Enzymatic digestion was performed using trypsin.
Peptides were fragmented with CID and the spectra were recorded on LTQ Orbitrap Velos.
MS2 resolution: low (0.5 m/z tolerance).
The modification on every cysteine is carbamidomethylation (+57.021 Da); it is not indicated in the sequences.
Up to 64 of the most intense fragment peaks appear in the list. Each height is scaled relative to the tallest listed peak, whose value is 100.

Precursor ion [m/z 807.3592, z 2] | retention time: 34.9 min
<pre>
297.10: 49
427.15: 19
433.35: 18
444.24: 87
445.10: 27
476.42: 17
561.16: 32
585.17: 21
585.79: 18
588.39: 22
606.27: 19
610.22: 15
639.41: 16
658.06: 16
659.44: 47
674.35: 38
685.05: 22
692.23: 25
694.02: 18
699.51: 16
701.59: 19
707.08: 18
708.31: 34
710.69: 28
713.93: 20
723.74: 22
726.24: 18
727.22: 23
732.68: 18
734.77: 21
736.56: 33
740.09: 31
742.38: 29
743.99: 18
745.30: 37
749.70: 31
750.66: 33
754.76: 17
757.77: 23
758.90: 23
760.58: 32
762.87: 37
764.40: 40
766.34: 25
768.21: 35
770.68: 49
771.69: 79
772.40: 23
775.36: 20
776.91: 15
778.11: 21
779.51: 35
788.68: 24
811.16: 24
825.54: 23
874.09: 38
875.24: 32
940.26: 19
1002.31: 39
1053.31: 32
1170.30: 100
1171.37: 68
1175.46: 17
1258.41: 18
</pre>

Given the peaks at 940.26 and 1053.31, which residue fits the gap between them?
The residue matching the gap of 113.05 is leucine or isoleucine (L/I), residue mass 113.08.

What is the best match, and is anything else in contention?
(pyro)-QGQM(ox)PAQAEIQGNDK (confidence 0.99)

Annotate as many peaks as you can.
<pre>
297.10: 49 b3
427.15: 19 b4-NH3
433.35: 18 n/a
444.24: 87 b4
445.10: 27 b4 isotope
476.42: 17 n/a
561.16: 32 y5
585.17: 21 n/a
585.79: 18 y11++
588.39: 22 n/a
606.27: 19 n/a
610.22: 15 n/a
639.41: 16 n/a
658.06: 16 n/a
659.44: 47 y12++
674.35: 38 y6
685.05: 22 n/a
692.23: 25 n/a
694.02: 18 n/a
699.51: 16 n/a
701.59: 19 n/a
707.08: 18 n/a
708.31: 34 n/a
710.69: 28 n/a
713.93: 20 n/a
723.74: 22 n/a
726.24: 18 n/a
727.22: 23 n/a
732.68: 18 n/a
734.77: 21 n/a
736.56: 33 n/a
740.09: 31 b7
742.38: 29 n/a
743.99: 18 n/a
745.30: 37 n/a
749.70: 31 n/a
750.66: 33 n/a
754.76: 17 n/a
757.77: 23 n/a
758.90: 23 n/a
760.58: 32 n/a
762.87: 37 n/a
764.40: 40 n/a
766.34: 25 n/a
768.21: 35 n/a
770.68: 49 n/a
771.69: 79 n/a
772.40: 23 n/a
775.36: 20 n/a
776.91: 15 n/a
778.11: 21 n/a
779.51: 35 n/a
788.68: 24 n/a
811.16: 24 b8
825.54: 23 n/a
874.09: 38 y8
875.24: 32 n/a
940.26: 19 b9
1002.31: 39 y9
1053.31: 32 b10
1170.30: 100 y11
1171.37: 68 y11 isotope
1175.46: 17 n/a
1258.41: 18 n/a
</pre>

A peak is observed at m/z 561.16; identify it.
It is y5 at m/z 561.16: the last 5 residues (QGNDK), charge 1+.

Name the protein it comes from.
Cbb3-type cytochrome c oxidase subunit (ccoP-I, Q88F46), residues 276 to 290.

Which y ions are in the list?
y5, y6, y8, y9, y11 and y12.

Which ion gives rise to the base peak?
Ion y11 is the peak at m/z 1170.30: the last 11 residues (PAQAEIQGNDK), charge 1+.